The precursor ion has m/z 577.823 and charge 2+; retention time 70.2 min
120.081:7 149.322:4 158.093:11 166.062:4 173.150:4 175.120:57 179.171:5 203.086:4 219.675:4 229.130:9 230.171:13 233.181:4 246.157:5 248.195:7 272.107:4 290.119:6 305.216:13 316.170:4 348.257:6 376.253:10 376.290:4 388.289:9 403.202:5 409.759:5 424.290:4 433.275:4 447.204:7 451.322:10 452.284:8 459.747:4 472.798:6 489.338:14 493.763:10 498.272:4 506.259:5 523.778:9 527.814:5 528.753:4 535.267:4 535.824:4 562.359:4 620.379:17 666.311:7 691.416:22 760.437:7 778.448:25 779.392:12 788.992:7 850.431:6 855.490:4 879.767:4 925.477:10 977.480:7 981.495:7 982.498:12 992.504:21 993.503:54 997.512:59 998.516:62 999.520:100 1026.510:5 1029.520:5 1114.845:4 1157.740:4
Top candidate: (tmtpro)-ALMASMAR
How sure: 0.99
Modifications: a TMTpro tag on the N-terminus; Intensity explained: 32%; Cleavages seen: 7 of 7; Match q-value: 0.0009
Explained peaks: y1-17 (158.093) | y1 (175.120) | y2-17 (229.130) | y2 (246.157) | internal-MAS-18 (272.107) | internal-MAS (290.119) | whole tag (305.216) | internal-LMA (316.170) | a1 (348.257) | b1 (376.253) | internal-LMAS (403.202) | y4-17 (447.204) | b2 (489.338) | y5 (535.267) | b3 (620.379) | y6 (666.311) | b4 (691.416) | b5-18 (760.437) | b5 (778.448) | y7 (779.392)

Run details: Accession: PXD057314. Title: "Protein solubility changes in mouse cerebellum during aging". The sample is from Mus musculus. Peptides were produced with trypsin as the protease. Instrument: Orbitrap Exploris 480 (fragmentation by HCD).